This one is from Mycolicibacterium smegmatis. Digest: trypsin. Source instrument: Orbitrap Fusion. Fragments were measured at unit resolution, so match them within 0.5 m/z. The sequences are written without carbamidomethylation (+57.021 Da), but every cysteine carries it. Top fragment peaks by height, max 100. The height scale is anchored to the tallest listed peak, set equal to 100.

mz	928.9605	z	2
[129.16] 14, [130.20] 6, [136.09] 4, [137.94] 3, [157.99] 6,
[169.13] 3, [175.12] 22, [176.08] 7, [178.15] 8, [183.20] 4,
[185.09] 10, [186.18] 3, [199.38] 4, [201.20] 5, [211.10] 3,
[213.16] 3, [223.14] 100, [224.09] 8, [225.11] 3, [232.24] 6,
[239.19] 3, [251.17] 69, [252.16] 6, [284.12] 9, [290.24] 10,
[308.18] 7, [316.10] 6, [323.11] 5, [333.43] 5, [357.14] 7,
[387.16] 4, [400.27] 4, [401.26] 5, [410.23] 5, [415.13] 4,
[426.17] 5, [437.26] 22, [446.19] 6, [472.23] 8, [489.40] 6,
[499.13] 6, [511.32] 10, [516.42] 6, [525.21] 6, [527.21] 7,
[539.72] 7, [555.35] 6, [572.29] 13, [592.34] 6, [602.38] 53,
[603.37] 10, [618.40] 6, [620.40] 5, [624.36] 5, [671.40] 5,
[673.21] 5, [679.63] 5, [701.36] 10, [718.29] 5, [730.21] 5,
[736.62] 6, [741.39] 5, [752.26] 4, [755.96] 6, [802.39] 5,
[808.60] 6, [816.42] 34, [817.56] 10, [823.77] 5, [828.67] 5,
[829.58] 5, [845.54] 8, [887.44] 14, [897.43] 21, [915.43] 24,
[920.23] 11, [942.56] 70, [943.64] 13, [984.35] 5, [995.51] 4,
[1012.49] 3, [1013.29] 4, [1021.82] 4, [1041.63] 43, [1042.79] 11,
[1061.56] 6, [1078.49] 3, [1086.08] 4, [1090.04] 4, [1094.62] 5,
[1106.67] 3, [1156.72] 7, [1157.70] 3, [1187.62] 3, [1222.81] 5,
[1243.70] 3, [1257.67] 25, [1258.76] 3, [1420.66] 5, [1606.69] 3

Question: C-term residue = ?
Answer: Arginine, written R.

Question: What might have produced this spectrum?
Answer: HIGEYTDVPAGDIGVGTR
Match confidence: 0.99

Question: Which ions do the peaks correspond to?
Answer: {"175.12": "y1", "489.40": "y5", "602.38": "y6", "845.54": "y9", "942.56": "y10", "1041.63": "y11", "1156.72": "y12", "1257.67": "y13", "1420.66": "y14", "251.17": "b2", "308.18": "b3", "437.26": "b4", "701.36": "b6", "816.42": "b7", "915.43": "b8", "1012.49": "b9", "316.10": "y3-17", "290.24": "b3-18", "897.43": "b8-18", "223.14": "a2", "572.29": "a5", "887.44": "a8", "472.23": "y5-17 or y10^2", "920.23": "p-18^2", "136.09": "immonium Y", "603.37": "y6 iso1", "817.56": "b7 iso1", "943.64": "y10 iso1", "1042.79": "y11 iso1", "1157.70": "y12 iso1", "1258.76": "y13 iso1"}

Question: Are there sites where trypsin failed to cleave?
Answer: Zero missed sites.

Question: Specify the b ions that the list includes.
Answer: b2, b3, b4, b6, b7, b8 and b9.

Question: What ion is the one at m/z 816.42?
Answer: What appears at m/z 816.42 is b7, namely the first 7 residues (HIGEYTD), charge 1+.